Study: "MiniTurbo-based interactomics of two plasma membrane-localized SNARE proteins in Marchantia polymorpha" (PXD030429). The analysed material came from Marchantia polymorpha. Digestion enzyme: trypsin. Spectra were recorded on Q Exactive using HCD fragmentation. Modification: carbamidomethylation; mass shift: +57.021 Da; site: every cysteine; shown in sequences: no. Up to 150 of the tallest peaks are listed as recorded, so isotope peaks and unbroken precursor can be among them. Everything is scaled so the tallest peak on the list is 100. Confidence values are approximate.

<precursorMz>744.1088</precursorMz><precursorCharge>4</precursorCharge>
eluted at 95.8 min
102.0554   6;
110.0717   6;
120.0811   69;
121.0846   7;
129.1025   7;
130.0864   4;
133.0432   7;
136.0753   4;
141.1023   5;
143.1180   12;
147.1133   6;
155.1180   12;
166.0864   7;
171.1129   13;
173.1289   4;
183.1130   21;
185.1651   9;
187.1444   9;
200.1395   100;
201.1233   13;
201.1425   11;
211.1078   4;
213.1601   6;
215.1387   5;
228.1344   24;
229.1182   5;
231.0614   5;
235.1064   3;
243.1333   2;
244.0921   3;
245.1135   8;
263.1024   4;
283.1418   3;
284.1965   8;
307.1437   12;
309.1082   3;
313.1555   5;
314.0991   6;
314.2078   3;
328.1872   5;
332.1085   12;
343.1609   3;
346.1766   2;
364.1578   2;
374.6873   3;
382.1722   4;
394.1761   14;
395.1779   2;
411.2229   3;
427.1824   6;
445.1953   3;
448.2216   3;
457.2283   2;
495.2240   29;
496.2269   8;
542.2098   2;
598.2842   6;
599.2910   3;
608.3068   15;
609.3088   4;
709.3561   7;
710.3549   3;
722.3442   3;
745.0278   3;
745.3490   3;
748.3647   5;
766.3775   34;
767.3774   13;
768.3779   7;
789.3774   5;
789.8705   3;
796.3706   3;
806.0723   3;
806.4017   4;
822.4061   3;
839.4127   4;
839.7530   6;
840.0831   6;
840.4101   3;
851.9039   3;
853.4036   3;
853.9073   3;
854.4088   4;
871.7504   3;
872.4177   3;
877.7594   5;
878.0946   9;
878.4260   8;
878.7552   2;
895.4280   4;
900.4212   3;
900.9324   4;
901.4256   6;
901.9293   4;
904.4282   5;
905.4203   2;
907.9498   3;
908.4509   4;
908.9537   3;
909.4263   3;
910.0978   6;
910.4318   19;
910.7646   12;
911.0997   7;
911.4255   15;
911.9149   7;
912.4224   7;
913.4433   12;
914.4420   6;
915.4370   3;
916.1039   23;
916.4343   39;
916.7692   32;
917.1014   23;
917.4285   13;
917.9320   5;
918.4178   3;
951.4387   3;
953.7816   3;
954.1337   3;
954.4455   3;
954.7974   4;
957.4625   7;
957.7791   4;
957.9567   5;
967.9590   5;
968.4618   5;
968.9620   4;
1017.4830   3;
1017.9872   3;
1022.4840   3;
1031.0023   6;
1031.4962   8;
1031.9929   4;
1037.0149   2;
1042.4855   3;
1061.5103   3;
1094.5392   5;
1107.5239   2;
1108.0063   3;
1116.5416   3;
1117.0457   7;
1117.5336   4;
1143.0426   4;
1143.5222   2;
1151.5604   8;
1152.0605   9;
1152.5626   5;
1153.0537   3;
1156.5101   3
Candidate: NLDDTIDDEKLRELFNEFGTITSCK (confidence 99%)
PTMs: only the fixed ones
Formula: C127H201N33O47S
Calculated monoisotopic mass: 2972.4073 Da
Cleavages seen: 14 of 24
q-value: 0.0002
Identified fragments: 102.0554 is immonium E, 120.0811 is immonium F, 121.0846 is immonium F iso1, 129.1025 is y1-H2O, 130.0864 is y1-NH3, 133.0432 is immonium C(cam), 147.1133 is y1, 187.1444 is internal TI-CO, 200.1395 is a2, 201.1233 is internal LD-CO, 201.1425 is a2 iso1, 211.1078 is b2-NH3, 215.1387 is internal TI, 228.1344 is b2, 229.1182 is internal LD, 231.0614 is internal DD, 243.1333 is internal EL, 244.0921 is internal NE, 307.1437 is y2, 314.0991 is internal DDT-H2O, 332.1085 is internal DDT, 343.1609 is b3, 346.1766 is y6-H2O^2, 374.6873 is y7-H2O^2, 394.1761 is y3, 395.1779 is y3 iso1, 445.1953 is internal LDDT, 448.2216 is y8-H2O^2, 457.2283 is y8^2, 495.2240 is y4, 496.2269 is y4 iso1, 542.2098 is b5-NH3, 608.3068 is y5, 609.3088 is y5 iso1, 709.3561 is y6, 710.3549 is y6 iso1, 748.3647 is y7-H2O, 766.3775 is y7, 767.3774 is y7 iso1, 768.3779 is y7 iso2, 789.3774 is b20^3, 839.4127 is y21^3, 839.7530 is y21^3 iso1, 840.0831 is y21^3 iso2, 840.4101 is y21^3 iso3, 877.7594 is y22^3, 878.0946 is y22^3 iso1, 878.4260 is y22^3 iso2, 878.7552 is y22^3 iso3, 895.4280 is y8-H2O, 900.9324 is b15-NH3^2, 907.9498 is y15^2, 908.4509 is y15^2 iso1, 908.9537 is y15^2 iso2, 913.4433 is y8, 914.4420 is y8 iso1, 916.1039 is y23^3, 916.4343 is y23^3 iso1, 916.7692 is y23^3 iso2, 917.1014 is y23^3 iso3, 957.4625 is b16-H2O^2, 957.9567 is b16-H2O^2 iso1, 1022.4840 is b17-NH3^2, 1031.0023 is b17^2, 1031.4962 is b17^2 iso1, 1031.9929 is b17^2 iso2, 1042.4855 is y9, 1143.0426 is y19-NH3^2, 1151.5604 is y19^2, 1152.0605 is y19^2 iso1, 1152.5626 is y19^2 iso2